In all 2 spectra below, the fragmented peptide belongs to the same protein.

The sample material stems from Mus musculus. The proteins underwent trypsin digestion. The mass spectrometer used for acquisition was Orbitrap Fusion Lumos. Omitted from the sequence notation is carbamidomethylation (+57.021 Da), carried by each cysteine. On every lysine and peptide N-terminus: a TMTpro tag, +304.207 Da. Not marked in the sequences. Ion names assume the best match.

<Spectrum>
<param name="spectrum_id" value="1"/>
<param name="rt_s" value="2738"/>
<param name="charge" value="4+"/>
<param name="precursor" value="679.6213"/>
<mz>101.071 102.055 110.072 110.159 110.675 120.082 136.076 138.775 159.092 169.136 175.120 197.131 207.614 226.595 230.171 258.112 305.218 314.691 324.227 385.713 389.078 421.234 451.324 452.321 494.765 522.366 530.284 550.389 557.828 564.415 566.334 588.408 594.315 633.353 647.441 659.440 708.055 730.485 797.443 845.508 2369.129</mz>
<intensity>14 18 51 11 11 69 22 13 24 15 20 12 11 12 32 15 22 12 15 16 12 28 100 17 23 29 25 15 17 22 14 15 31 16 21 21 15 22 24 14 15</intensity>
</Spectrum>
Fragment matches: y1+ 451.324, y2+ 550.389, y3+ 647.441, y3++ 324.227, b4+ 633.353, b5++ 385.713, b6++ 421.234, b7++ 494.765, b8++ 530.284, b9++ 594.315, y4-H2O+ 730.485, int(PV-CO) 169.136, int(PV) 197.131, imm. Q 101.071, imm. E 102.055, imm. H 110.072, imm. F 120.082, imm. Y 136.076, whole tag 305.218
Best match: EGAAHAFAQYNLDQFTPVK [99%]

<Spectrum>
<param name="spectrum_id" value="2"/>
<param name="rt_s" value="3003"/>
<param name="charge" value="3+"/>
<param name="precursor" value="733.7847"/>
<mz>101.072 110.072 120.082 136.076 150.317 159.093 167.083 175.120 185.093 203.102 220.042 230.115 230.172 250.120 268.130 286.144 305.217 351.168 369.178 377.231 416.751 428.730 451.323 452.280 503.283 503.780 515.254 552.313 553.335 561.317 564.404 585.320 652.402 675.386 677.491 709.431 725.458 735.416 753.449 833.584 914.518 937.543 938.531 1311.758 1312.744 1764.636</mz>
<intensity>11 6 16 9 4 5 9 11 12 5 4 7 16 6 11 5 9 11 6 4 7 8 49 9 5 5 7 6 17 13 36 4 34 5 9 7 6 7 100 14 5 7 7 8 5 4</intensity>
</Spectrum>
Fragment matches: y1+ 451.323, y2+ 564.404, y3+ 677.491, y5+ 833.584, b1+ 452.280, b2+ 553.335, b3+ 652.402, b4+ 753.449, b6+ 937.543, a4+ 725.458, int(PS-H2O) 167.083, int(PS) 185.093, int(TT) 203.102, int(TQ) 230.115, int(TPS-H2O) 268.130, int(TPS) 286.144, imm. Q 101.072, imm. F 120.082, whole tag 305.217
Best match: FTVTPSTTQVVGILK [99%]

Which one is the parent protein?
F-actin-capping protein subunit alpha-2 (Capza2, P47754).

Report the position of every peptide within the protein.
EGAAHAFAQYNLDQFTPVK (48-66), FTVTPSTTQVVGILK (179-193).

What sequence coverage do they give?
Coverage = 34/286 residues = 12%.